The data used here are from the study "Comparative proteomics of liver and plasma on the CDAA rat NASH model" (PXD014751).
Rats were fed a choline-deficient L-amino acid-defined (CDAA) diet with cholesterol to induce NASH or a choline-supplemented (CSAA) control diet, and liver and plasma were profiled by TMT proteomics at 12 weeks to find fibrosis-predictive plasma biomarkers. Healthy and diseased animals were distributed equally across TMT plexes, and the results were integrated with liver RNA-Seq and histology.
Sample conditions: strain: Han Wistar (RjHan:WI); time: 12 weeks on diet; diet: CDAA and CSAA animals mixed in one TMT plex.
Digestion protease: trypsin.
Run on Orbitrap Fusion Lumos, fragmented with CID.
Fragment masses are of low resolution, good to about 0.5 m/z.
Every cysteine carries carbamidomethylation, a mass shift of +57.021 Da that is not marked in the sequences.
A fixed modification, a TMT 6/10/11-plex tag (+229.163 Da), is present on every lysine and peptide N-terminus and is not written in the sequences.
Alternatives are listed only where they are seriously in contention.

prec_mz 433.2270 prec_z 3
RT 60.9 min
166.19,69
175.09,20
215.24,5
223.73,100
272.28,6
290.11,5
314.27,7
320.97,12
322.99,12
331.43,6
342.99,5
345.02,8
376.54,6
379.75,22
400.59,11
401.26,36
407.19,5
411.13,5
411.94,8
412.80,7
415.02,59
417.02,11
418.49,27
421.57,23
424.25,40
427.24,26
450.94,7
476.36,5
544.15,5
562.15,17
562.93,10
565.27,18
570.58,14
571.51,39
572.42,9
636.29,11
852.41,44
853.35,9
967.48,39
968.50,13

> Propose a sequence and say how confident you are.
STFATDDRR
Certainty: 99%

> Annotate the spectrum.
175.09: y1 +R; 166.19: y2++ +R; 223.73: y3++ +D; 565.27: b3 +STF; 636.29: b4 +A; 852.41: b6 +TD; 967.48: b7 +D; 562.15: b8++ +R; 314.27: y2-NH3; 544.15: y4-NH3; 272.28: y4-H2O++; 853.35: b6 13C; 968.50: b7 13C